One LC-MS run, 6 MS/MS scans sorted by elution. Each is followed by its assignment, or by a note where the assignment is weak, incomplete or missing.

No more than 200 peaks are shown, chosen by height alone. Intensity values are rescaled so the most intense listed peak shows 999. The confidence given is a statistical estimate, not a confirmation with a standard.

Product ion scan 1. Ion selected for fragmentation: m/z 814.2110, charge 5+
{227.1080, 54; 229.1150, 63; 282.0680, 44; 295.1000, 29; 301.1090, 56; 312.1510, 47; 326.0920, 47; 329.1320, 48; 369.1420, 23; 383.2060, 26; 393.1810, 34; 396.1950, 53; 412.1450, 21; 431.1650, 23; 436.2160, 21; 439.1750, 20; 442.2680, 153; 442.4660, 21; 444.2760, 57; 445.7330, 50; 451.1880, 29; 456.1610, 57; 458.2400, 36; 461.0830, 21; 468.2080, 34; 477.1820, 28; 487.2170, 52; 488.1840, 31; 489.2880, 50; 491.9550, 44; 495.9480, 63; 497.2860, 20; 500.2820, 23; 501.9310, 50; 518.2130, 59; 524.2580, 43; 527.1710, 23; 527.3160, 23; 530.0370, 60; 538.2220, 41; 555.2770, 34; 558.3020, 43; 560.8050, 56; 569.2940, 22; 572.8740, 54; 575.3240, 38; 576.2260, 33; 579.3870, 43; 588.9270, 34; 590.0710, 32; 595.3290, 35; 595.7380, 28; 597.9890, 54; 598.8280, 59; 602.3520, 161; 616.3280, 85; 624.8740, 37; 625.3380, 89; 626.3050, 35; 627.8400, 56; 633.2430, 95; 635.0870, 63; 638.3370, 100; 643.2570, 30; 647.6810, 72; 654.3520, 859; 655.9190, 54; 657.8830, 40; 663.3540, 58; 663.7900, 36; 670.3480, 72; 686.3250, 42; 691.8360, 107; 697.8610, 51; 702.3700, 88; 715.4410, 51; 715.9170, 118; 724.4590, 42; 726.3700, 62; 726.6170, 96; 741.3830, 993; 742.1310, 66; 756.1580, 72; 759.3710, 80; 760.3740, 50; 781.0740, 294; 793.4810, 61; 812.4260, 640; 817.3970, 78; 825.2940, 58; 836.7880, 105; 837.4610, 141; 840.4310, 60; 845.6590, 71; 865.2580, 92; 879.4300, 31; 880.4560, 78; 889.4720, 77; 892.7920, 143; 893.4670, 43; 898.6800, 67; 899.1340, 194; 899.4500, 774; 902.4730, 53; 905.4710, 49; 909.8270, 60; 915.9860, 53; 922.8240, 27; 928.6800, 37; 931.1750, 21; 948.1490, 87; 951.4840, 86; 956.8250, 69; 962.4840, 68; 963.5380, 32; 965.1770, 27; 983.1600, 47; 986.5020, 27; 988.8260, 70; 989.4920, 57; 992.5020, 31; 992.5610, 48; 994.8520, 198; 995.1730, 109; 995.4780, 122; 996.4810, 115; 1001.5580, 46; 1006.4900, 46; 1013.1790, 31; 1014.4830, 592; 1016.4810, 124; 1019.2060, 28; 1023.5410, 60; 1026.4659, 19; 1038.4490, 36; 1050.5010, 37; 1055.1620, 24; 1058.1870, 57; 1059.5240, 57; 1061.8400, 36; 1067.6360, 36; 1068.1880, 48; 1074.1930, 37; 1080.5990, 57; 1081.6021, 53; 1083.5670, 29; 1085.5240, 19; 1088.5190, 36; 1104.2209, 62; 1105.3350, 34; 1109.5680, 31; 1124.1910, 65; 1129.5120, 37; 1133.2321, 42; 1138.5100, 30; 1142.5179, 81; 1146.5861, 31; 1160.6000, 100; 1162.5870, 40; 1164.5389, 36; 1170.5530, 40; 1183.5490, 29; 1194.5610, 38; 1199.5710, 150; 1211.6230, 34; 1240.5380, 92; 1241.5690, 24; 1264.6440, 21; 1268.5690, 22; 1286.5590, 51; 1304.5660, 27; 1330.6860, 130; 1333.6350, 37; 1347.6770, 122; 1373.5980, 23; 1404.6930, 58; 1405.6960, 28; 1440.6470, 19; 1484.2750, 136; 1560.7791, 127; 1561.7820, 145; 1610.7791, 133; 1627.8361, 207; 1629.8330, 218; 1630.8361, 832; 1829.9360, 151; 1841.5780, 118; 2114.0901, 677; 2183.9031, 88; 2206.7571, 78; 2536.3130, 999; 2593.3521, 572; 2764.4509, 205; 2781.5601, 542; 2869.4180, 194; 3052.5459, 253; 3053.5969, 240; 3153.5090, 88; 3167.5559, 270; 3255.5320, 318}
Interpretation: GAGR(me)GRPQAKPIPEAEEAQRPEPVGTSSNADSASPDLGPR, probability 15% / GAGRGR(me)PQAKPIPEAEEAQRPEPVGTSSNADSASPDLGPR, probability 10% / GAGRGRPQAK(me)PIPEAEEAQRPEPVGTSSNADSASPDLGPR, probability 5%
The doubt is over which residue is modified.
Matched peaks (first sequence): 442.27 [y(4)+] | 654.35 [y(6)+] | 741.38 [y(7)+] | 812.43 [y(8)+] | 899.45 [y(9)+] | 1014.48 [y(10)+] | 1085.52 [y(11)+] | 1199.57 [y(12)+] | 1373.60 [y(14)+] | 1068.19 [y(31)+++] | 497.29 [b(10)++] | 602.35 [b(12)++] | 1829.94 [b(18)+] | 2114.09 [b(20)+] | 2536.31 [b(24)+] | 2593.35 [b(25)+] | 1347.68 [b(26)++] | 956.83 [b(28)+++] | 994.85 [b(29)+++] | 3053.60 [b(30)+] | 1109.57 [b(33)+++] | 1268.57 [y(13)-H2O+] | 3255.53 [y(32)-H2O+] | 396.20 [b(5)-NH3+] | 2764.45 [b(27)-NH3+] | 229.12 [int DL]

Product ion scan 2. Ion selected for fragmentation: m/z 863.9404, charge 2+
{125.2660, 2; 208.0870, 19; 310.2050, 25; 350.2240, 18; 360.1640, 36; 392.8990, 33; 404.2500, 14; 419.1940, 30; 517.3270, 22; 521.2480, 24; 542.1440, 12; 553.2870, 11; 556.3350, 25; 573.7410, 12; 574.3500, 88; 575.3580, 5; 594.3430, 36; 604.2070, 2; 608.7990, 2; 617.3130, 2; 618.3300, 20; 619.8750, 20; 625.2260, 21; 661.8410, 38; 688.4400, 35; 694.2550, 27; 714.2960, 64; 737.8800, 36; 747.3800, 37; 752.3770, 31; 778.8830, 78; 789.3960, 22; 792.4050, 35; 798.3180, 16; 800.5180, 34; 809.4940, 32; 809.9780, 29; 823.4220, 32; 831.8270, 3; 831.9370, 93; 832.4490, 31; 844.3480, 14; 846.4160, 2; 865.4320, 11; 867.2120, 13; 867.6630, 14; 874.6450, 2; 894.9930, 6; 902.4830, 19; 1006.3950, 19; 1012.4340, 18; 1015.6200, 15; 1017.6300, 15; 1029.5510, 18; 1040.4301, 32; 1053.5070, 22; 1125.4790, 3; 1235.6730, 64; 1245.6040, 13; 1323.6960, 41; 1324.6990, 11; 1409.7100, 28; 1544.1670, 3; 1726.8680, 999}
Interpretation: GLM(ox)SSGM(diox)SQLIGLKEK, probability 90%
Mass error: +1.2 ppm
Backbone bonds with an ion: 10 of 15
Matched peaks: 404.25 [y(3)+] | 517.33 [y(4)+] | 574.35 [y(5)+] | 800.52 [y(7)+] | 1015.62 [y(9)+] | 1235.67 [y(11)+] | 618.33 [y(11)++] | 661.84 [y(12)++] | 1409.71 [y(13)+] | 778.88 [y(14)++] | 1040.43 [b(10)+] | 556.34 [y(5)-H2O+] | 694.26 [b(7)-H2O+] | 1012.43 [a(10)+] | 831.94 [parent-CH4SO++] | 1726.87 [parent+] | 575.36 [y(5)+ isotope]

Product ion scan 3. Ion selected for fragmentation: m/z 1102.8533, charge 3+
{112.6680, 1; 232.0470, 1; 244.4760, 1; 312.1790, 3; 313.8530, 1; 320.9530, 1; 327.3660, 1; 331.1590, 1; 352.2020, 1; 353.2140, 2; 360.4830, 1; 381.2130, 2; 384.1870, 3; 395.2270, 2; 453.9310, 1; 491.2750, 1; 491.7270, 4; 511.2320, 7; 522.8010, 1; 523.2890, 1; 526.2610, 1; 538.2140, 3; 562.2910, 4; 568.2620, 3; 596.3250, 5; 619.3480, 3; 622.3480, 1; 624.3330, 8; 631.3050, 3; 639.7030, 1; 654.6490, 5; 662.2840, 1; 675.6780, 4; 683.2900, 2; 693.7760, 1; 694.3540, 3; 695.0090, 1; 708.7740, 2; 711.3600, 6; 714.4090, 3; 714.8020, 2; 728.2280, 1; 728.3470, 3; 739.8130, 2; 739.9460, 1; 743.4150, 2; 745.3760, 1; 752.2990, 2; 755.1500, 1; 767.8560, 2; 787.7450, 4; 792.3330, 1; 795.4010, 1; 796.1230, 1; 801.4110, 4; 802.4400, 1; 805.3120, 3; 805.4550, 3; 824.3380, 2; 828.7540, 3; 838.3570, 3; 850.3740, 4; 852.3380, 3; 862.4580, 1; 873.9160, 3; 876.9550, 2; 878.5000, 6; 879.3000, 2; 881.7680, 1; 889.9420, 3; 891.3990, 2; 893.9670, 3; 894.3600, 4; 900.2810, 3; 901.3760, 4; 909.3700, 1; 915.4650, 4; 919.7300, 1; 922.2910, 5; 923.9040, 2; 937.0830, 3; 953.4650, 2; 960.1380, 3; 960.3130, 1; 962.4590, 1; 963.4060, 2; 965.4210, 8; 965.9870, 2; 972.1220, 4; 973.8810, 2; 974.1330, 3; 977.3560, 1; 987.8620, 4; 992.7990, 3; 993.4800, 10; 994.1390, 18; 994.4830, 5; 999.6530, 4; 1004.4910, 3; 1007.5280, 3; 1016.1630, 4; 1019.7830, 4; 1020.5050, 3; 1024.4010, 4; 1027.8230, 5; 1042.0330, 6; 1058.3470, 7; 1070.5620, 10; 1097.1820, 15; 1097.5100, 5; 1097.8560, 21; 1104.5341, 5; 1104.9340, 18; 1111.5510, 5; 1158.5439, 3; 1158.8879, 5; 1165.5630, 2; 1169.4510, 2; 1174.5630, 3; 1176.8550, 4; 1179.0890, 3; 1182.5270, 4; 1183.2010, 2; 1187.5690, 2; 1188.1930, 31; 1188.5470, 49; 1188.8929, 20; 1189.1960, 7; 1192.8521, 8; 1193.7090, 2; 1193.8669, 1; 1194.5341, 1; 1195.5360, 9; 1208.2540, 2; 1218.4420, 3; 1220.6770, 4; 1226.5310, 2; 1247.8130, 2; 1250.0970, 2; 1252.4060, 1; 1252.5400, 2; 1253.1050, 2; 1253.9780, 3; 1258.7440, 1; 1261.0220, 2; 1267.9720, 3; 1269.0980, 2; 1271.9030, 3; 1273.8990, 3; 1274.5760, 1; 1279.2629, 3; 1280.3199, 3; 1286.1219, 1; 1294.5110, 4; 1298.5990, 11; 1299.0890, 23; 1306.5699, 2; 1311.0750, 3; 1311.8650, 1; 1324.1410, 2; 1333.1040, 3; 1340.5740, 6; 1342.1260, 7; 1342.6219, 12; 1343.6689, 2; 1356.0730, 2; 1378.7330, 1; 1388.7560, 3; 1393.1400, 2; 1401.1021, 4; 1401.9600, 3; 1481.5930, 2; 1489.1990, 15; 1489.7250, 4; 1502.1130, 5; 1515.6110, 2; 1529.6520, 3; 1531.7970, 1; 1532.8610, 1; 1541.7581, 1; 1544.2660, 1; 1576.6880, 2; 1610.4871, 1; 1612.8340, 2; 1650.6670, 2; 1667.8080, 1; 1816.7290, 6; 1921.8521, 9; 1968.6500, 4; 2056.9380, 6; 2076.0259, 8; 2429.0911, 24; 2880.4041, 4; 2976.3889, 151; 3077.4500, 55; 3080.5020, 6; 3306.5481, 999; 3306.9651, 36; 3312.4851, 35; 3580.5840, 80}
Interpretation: TQTPPVSPAPQPTEERLPSS(ph)PVYEDAASFK, probability 30% / TQTPPVSPAPQPTEERLPSSPVYEDAAS(ph)FK, probability 5% / TQTPPVSPAPQPTEERLPS(ph)SPVYEDAASFK, probability 5% / TQTPPVSPAPQPTEERLPSSPVY(ph)EDAASFK, probability 5%
The doubt is over which residue is modified.
Matched peaks (first sequence): 381.21 [y(3)+] | 523.29 [y(5)+] | 384.19 [y(7)++] | 873.92 [y(15)++] | 1250.10 [y(22)++] | 1298.60 [y(23)++] | 1342.13 [y(24)++] | 2976.39 [y(27)+] | 992.80 [y(27)+++] | 3077.45 [y(28)+] | 331.16 [b(3)+] | 624.33 [b(6)+] | 711.36 [b(7)+] | 915.47 [b(17)++] | 1007.53 [b(19)++] | 1004.49 [y(18)-H3PO4++] | 1165.56 [y(21)-H3PO4++] | 1333.10 [y(24)-H2O++] | 694.35 [b(7)-NH3+] | 1042.03 [b(20)-H3PO4++] | 1286.12 [b(24)-H3PO4++] | 1343.67 [b(25)-H3PO4++] | 1097.18 [parent-NH3+++] | 3306.55 [parent+] | 1097.51 [parent-NH3+++ isotope] | 1342.62 [y(24)++ isotope]

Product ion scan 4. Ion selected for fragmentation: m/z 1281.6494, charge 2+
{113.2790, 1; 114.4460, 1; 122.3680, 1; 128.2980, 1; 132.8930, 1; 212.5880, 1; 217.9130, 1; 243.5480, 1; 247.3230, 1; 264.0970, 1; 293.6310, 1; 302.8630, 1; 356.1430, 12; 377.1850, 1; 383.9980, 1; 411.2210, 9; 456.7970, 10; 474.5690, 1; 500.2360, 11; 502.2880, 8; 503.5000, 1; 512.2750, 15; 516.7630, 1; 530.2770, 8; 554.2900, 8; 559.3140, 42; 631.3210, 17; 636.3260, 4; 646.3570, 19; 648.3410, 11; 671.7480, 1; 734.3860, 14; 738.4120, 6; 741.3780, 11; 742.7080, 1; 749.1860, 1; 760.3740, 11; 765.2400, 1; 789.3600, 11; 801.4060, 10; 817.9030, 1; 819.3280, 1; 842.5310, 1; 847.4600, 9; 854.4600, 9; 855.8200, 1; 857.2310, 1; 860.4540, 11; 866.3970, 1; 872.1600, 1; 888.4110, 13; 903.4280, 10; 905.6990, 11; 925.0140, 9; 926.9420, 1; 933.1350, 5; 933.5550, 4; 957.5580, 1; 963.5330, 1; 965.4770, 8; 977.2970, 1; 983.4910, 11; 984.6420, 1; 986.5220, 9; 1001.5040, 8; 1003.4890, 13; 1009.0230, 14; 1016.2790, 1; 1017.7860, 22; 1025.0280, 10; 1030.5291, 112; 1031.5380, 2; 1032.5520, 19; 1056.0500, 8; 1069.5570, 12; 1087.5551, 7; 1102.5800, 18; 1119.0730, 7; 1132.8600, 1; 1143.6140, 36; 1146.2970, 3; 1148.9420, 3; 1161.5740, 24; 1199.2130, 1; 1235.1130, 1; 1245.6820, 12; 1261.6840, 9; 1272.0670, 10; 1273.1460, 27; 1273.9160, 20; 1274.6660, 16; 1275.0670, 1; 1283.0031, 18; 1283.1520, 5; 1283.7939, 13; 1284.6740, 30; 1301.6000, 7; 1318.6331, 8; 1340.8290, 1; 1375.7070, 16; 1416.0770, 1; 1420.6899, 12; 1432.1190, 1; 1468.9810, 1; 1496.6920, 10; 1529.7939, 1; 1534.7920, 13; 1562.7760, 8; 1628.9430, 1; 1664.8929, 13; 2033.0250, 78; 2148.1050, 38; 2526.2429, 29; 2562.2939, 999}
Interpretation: EISSLPSSTVTSETLPSSLSPSVEK, probability 60%
Matched peaks: 559.31 [y(5)+] | 1030.53 [y(10)+] | 1143.61 [y(11)+] | 2033.03 [y(20)+] | 530.28 [b(5)+] | 801.41 [b(8)+] | 1001.50 [b(10)+] | 1102.58 [b(11)+] | 1318.63 [b(13)+] | 512.28 [b(5)-H2O+] | 983.49 [b(10)-H2O+] | 502.29 [a(5)+] | 1273.15 [parent-NH3++] | 2562.29 [parent+] | 1031.54 [y(10)+ isotope]

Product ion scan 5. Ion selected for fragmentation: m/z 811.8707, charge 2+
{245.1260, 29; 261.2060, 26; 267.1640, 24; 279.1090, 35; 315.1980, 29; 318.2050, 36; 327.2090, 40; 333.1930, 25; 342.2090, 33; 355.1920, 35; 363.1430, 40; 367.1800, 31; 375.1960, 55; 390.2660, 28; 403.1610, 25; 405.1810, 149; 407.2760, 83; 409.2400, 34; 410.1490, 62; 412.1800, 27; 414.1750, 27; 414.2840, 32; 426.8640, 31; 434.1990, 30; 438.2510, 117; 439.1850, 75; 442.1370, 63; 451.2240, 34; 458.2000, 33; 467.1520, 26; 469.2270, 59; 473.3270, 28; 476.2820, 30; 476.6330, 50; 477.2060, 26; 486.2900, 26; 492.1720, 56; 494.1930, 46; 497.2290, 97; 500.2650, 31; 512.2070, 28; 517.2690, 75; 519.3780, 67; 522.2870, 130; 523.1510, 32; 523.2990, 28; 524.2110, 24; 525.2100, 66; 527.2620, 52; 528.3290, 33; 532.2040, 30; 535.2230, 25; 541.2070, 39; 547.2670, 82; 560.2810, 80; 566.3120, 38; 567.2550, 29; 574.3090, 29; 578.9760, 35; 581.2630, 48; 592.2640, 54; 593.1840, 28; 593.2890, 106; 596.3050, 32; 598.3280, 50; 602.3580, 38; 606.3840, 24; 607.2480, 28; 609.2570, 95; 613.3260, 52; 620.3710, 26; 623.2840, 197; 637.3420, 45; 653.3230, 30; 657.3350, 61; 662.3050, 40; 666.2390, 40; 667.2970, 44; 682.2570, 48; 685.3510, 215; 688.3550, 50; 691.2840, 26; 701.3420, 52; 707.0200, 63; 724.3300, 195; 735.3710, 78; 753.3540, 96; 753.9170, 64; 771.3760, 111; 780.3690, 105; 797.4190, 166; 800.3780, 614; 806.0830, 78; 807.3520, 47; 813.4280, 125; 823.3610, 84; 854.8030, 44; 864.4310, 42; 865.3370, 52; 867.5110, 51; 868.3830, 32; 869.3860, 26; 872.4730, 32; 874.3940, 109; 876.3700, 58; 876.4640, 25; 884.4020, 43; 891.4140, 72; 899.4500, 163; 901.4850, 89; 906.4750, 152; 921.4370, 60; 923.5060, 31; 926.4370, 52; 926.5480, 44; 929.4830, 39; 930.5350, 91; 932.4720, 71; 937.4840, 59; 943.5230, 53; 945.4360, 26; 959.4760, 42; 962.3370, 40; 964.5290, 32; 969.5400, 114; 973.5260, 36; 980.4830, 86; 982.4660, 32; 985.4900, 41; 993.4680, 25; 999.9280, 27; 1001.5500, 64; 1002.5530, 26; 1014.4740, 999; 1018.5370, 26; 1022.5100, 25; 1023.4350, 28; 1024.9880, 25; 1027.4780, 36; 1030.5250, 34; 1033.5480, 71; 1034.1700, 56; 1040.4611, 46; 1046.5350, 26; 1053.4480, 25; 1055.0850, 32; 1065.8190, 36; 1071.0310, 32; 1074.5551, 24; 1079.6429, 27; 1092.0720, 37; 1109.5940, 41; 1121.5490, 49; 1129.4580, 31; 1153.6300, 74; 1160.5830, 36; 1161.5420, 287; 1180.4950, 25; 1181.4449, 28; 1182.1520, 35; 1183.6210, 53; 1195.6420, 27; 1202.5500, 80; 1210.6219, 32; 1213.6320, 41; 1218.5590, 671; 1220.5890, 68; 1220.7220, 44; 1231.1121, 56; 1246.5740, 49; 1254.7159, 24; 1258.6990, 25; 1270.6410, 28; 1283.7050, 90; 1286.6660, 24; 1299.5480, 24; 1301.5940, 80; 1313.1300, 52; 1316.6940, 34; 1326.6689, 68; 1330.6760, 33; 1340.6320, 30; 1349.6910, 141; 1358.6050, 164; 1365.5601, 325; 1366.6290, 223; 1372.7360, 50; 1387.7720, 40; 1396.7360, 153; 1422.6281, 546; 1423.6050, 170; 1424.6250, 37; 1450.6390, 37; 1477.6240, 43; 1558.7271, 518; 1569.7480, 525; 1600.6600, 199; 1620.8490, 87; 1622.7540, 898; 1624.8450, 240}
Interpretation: SLGM(ox)GFDVDYDFLK, probability 99%
Mass error: -4.0 ppm
Backbone bonds with an ion: 8 of 13
Termini: one end was not made by the enzyme
Matched peaks: 522.29 [y(4)+] | 685.35 [y(5)+] | 800.38 [y(6)+] | 899.45 [y(7)+] | 1014.47 [y(8)+] | 1161.54 [y(9)+] | 1218.56 [y(10)+] | 1422.63 [y(12)+] | 405.18 [b(4)+] | 823.36 [b(8)+] | 1301.59 [y(11)-CH4SO+] | 874.39 [b(9)-CH4SO+] | 1299.55 [b(12)-CH4SO+]

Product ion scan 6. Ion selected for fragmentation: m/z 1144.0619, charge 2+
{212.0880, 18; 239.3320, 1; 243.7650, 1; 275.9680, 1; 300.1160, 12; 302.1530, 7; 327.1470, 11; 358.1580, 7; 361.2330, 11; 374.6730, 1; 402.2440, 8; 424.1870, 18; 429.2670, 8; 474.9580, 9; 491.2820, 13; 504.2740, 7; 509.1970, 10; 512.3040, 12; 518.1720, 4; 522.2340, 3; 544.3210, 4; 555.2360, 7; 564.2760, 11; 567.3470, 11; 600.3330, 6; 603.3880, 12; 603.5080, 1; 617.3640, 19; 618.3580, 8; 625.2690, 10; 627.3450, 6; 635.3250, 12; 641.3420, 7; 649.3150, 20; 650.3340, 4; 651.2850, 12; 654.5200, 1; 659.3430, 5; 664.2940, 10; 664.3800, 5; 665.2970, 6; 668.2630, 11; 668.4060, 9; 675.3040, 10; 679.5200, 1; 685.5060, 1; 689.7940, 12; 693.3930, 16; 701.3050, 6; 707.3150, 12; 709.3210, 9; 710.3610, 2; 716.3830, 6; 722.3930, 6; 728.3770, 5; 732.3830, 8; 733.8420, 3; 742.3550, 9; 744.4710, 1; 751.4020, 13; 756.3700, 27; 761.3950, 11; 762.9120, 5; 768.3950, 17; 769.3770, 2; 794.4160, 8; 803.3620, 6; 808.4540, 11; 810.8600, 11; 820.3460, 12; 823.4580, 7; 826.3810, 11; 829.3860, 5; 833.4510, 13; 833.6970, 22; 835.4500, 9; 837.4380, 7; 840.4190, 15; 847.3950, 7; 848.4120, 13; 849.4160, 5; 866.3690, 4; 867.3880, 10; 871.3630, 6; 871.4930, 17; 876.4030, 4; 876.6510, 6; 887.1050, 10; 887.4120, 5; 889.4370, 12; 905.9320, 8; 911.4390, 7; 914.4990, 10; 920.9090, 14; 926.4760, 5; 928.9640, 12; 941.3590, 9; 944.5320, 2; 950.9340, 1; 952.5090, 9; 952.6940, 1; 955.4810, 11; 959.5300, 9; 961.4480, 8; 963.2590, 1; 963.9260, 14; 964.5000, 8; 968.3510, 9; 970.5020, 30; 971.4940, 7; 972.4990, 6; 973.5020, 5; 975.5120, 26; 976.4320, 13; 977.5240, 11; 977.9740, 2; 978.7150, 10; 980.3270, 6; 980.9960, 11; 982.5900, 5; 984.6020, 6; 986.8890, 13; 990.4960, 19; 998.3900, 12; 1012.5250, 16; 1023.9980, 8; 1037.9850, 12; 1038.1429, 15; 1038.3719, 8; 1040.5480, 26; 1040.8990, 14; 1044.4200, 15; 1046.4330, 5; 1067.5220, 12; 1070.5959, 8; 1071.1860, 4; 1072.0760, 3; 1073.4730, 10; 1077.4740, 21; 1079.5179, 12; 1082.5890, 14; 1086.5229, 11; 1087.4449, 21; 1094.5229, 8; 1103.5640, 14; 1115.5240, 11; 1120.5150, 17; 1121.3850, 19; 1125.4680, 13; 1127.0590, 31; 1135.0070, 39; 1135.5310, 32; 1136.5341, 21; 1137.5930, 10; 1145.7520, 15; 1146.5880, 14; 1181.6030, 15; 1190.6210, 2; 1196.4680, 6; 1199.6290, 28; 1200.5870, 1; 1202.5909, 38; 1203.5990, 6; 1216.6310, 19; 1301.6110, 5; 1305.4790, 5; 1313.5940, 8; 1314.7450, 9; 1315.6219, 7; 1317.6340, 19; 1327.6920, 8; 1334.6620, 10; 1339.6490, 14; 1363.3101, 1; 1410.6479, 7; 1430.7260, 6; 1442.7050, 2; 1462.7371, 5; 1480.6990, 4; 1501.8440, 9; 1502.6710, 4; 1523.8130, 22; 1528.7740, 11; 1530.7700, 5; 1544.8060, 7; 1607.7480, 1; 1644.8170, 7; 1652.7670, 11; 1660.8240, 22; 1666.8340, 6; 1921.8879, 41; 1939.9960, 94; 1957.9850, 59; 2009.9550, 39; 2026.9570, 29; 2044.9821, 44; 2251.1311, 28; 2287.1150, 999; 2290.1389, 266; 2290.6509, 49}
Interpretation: EISPDTTLLDLQN(deam)NDISELR, probability 20% / EISPDTTLLDLQNN(deam)DISELR, probability 15% / EISPDTTLLDLQ(deam)NNDISELR, probability 5%
The doubt is over which residue is modified.
Matched peaks (first sequence): 504.27 [y(4)+] | 617.36 [y(5)+] | 732.38 [y(6)+] | 961.45 [y(8)+] | 1202.59 [y(10)+] | 1317.63 [y(11)+] | 1430.73 [y(12)+] | 1644.82 [y(14)+] | 1957.99 [y(17)+] | 2044.98 [y(18)+] | 970.50 [b(9)+] | 600.33 [y(5)-NH3+] | 1940.00 [y(17)-H2O+] | 2026.96 [y(18)-H2O+] | 952.51 [b(9)-H2O+] | 1067.52 [b(10)-H2O+] | 1652.77 [b(15)-H2O+] | 1135.53 [parent-NH3++] | 2287.12 [parent+] | 1203.60 [y(10)+ isotope]

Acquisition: The sample was prepared from Homo sapiens. Conditions of this sample: material: esophageal biopsy. Proteolysis was carried out with trypsin. Acquisition instrument: timsTOF Pro 2.